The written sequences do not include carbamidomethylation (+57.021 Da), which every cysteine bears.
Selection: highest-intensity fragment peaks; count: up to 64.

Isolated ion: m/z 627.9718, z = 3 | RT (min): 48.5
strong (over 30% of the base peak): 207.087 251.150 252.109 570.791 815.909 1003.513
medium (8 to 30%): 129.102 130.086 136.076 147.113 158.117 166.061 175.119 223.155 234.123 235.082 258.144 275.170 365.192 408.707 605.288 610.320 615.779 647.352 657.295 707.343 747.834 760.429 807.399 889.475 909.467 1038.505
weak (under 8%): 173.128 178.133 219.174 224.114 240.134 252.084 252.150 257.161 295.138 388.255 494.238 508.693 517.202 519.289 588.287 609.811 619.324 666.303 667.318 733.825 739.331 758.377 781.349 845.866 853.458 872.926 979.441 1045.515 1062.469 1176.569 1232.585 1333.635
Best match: HNPTVTGHQ[Deamidated]EQTYLQK
Confidence in the match: 95%
Also possible: nothing close
PTMs: deamidation on Q9
Monoisotopic mass: 1880.9017 Da
Mass error: -4.3 ppm
Intensity explained: 47%
Source protein: La-related protein 4 (LARP4, Q71RC2)
Protein positions: 413-428
Precursor neutral mass: 1880.894 Da
Residues whose order the peaks leave open: P3-V5, E10-Q11
Labelled peaks: y1 at 147.113; y2 at 275.170; y3 at 388.255; y7 at 909.467; y8 at 1038.505; y9++ at 588.287; y10 at 1232.585; y11 at 1333.635; y11++ at 667.318; y14++ at 815.909; y15++ at 872.926; b2 at 252.109; b7 at 707.343; b11++ at 615.779; b12++ at 666.303; b13++ at 747.834; y1-H2O at 129.102; y1-NH3 at 130.086; y2-H2O at 257.161; y2-NH3 at 258.144; y13-H2O++ at 758.377; y14-NH3++ at 807.399; b2-NH3 at 235.082; b12-H2O++ at 657.295; a2 at 224.114; immonium Y at 136.076
Likely also present: LHNELQSGSLR (2+, m/z 627.33): y1 at 175.119; b2 at 251.150; b3 at 365.192; b4 at 494.238; y5 at 519.289; y7 at 760.429; y8 at 889.475; y9 at 1003.513

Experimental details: Biological source: Homo sapiens. The proteins were cleaved with trypsin. For these spectra the fragmentation method was HCD.